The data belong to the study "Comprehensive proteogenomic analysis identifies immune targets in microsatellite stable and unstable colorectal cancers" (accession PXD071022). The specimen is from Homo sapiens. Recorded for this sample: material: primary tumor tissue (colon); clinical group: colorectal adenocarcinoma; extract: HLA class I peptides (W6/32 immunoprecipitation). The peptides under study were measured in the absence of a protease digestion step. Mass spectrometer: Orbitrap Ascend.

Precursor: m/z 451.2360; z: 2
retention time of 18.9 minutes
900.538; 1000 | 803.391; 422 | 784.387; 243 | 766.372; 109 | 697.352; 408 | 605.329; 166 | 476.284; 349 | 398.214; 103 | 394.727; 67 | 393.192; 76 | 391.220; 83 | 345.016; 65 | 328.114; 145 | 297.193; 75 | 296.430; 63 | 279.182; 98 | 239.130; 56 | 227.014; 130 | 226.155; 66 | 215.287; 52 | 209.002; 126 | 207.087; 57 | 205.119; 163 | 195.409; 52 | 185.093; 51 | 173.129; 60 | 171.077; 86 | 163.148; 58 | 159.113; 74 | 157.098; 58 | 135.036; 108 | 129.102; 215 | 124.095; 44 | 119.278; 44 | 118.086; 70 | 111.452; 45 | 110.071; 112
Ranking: {"KPAPSTDSV": 0.99}
PTMs: none
Calculated monoisotopic mass: 900.4553 Da
Precursor error: +2.4 ppm
Matched intensity: 24%
Bonds covered: 4 of 8
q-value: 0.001
Protein: Transducin-like enhancer protein 2 (TLE2, Q04725)
Protein positions: 329-337
Fragment matches:
ion	m/z
y1+	118.086
y2+	205.119
b2+	226.155
b3+	297.193
b7+	697.352
b8+	784.387
b3-H2O+	279.182
b8-H2O+	766.372